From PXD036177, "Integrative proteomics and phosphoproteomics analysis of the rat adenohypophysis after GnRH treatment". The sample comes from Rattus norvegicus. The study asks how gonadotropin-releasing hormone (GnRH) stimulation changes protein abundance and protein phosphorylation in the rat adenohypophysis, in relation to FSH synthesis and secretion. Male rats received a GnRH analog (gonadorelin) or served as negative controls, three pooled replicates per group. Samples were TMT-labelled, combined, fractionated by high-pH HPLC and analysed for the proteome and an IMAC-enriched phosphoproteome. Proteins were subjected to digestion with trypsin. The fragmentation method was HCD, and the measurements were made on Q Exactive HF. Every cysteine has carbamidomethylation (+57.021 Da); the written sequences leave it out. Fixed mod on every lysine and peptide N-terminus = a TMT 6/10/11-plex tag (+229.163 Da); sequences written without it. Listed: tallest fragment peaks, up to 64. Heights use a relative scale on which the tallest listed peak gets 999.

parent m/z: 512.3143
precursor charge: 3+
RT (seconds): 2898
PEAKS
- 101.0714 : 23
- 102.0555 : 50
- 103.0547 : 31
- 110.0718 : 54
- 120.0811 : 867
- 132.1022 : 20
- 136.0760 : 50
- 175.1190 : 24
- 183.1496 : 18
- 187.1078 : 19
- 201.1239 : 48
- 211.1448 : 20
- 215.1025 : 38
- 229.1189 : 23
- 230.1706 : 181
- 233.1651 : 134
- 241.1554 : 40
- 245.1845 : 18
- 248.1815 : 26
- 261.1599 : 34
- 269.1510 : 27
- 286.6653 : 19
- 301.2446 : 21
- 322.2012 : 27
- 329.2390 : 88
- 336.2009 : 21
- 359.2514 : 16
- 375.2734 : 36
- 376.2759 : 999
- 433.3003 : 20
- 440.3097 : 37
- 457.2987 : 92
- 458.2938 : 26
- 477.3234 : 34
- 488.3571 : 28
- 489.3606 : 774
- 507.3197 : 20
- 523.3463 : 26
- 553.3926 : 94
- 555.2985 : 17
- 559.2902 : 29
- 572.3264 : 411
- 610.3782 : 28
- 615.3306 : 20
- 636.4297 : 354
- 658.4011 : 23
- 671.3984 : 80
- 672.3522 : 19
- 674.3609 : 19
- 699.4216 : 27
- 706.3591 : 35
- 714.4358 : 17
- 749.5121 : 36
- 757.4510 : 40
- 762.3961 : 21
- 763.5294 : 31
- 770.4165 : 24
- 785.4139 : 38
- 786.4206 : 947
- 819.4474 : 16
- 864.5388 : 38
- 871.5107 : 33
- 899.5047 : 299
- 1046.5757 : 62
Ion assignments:
- 376.2759: y(1)
- 489.3606: y(2)
- 245.1845: y(2) 2+
- 636.4297: y(3)
- 749.5121: y(4)
- 864.5388: y(5)
- 329.2390: b(1)
- 457.2987: b(2)
- 572.3264: b(3)
- 671.3984: b(4)
- 786.4206: b(5)
- 899.5047: b(6)
- 1046.5757: b(7)
- 359.2514: y(1)-NH3
- 555.2985: b(3)-NH3
- 301.2446: a(1)
- 871.5107: a(6)
- 187.1078: internal DV-CO
- 201.1239: internal DL-CO
- 215.1025: internal DV
- 229.1189: internal DL
- 233.1651: internal LF-CO
- 261.1599: internal LF
- 101.0714: imm. Q
- 120.0811: imm. F
- 230.1706: whole tag
Suggested sequence: VQDVDLFIK (confidence 0.99)
Formula: C66[13C]8H121N13[15N]2O19 | Precursor error: +2.5 ppm | Explained intensity: 83% | Measured neutral mass: 1533.921 Da | Stretches of unproven order: none